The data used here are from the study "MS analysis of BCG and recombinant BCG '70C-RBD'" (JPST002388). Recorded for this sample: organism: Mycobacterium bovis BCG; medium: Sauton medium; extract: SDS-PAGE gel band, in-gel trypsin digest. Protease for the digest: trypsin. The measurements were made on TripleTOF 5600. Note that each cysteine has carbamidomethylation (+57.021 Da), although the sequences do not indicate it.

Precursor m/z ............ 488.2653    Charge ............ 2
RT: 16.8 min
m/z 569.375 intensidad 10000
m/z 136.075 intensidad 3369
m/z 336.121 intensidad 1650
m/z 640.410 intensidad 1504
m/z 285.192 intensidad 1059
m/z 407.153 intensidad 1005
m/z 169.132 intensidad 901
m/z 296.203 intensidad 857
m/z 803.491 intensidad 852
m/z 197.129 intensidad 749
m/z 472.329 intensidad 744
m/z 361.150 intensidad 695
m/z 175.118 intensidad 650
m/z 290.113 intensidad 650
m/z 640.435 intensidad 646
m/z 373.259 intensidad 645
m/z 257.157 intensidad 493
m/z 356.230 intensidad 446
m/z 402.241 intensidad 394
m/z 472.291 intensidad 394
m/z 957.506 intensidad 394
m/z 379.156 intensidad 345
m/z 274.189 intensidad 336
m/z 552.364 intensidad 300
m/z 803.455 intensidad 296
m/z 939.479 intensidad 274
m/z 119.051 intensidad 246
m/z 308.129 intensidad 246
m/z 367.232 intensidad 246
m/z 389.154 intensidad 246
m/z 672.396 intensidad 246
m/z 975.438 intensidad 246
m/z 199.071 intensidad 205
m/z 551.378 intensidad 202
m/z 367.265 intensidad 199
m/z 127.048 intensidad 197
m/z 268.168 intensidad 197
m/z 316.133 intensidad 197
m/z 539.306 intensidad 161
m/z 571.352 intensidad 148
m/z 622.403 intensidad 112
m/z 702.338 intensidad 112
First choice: GDYAPVVVR
Confidence: almost certain
PTMs: none
Explained intensity: 78%
Backbone bonds with an ion: 7 of 8
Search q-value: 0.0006
Precursor neutral mass: 974.516 Da
Matched peaks: 569.375 y_5, 136.075 imm(Y), 336.121 b_3, 640.410 y_6, 285.192 y_5 2+, 407.153 b_4, 169.132 int(PV-CO), 803.491 y_7, 197.129 int(PV), 472.329 y_4, 175.118 y_1, 373.259 y_3, 257.157 y_2-NH3, 356.230 y_3-NH3, 402.241 y_7 2+, 274.189 y_2, 308.129 a_3, 367.232 int(APVV), 268.168 int(APV), 702.338 b_7